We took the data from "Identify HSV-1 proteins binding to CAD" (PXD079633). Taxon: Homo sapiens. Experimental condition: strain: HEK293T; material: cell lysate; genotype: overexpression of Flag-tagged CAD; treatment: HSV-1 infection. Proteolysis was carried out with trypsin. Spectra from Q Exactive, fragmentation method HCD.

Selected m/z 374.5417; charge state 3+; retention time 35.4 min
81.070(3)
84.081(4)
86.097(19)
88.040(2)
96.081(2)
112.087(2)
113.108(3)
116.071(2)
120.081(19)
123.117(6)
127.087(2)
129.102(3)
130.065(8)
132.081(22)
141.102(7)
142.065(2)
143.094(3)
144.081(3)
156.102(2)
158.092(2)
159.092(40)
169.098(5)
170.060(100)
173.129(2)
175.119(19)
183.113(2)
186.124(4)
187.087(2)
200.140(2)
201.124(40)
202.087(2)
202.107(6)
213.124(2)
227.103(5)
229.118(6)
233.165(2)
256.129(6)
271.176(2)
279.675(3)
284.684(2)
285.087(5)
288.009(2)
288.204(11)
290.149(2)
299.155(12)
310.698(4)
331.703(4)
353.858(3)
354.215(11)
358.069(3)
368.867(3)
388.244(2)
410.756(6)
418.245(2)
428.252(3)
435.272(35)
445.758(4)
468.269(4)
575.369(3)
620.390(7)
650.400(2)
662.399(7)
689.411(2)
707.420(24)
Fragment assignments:
175.119: y1
288.204: y2
435.272: y3
620.390: y4
310.698: y4++
707.420: y5
354.215: y5++
410.756: y6++
468.269: y7++
158.092: y1-NH3
271.176: y2-NH3
418.245: y3-NH3
689.411: y5-H2O
368.867: precursor-NH3+++
86.097: immonium L/I
88.040: immonium D
112.087: immonium R-NH3
120.081: immonium F
159.092: immonium W
Best match: WDLSK[+57.0215]FLR, fairly high
Calculated mass: 1120.6029 Da
Precursor mass error: +0.3 ppm
Bonds covered: 7 of 7
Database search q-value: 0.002
From protein: Multifunctional protein CAD (CAD, P27708)
Protein's organism: Homo sapiens
Neutral mass: 1120.603 Da